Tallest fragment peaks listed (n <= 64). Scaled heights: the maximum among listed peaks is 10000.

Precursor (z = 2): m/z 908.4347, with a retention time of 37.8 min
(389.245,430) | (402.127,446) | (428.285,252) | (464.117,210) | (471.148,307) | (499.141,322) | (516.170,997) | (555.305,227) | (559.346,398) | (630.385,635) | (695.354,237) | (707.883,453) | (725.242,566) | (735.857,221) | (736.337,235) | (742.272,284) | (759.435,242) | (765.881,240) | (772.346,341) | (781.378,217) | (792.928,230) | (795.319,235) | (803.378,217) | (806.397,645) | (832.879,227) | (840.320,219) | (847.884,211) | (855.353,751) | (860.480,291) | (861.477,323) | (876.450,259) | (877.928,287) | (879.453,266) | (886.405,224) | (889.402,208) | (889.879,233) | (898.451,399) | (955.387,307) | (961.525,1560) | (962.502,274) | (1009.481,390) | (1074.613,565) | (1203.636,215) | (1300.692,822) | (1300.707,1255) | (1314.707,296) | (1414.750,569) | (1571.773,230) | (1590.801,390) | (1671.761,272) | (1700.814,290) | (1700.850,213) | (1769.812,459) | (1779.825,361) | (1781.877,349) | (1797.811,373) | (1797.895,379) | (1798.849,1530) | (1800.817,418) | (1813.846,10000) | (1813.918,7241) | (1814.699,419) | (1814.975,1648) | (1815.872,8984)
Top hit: DGNDNPEITTEAGLIEK (99%)
Calculated monoisotopic mass: 1814.8534 Da | Mass error: +0.8 ppm | Backbone bonds with an ion: 11 of 16 | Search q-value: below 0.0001 | Order not shown by the fragments: G2-D4, G13-L14, I15-K17
Peak assignments: 1815.872 -> parent | 961.525 -> y(9) | 1300.707 -> y(12) | 516.170 -> b(5) | 855.353 -> b(8) | 630.385 -> y(6) | 1414.750 -> y(13) | 725.242 -> b(7)-NH3 | 1074.613 -> y(10) | 707.883 -> y(13)^2 | 402.127 -> b(4) | 389.245 -> y(3) | 559.346 -> y(5) | 499.141 -> b(5)-NH3 | 860.480 -> y(8) | 742.272 -> b(7) | 759.435 -> y(7) | 1203.636 -> y(11) | 1700.850 -> y(16)

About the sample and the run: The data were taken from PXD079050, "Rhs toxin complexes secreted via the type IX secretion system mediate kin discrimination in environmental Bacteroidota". Sample source (organism): Chryseobacterium nematophagum. Recorded for this sample: material: culture supernatant (secreted proteins); time: overnight culture; extract: TCA precipitation. Cleavage enzyme: trypsin. Instrument | timsTOF HT.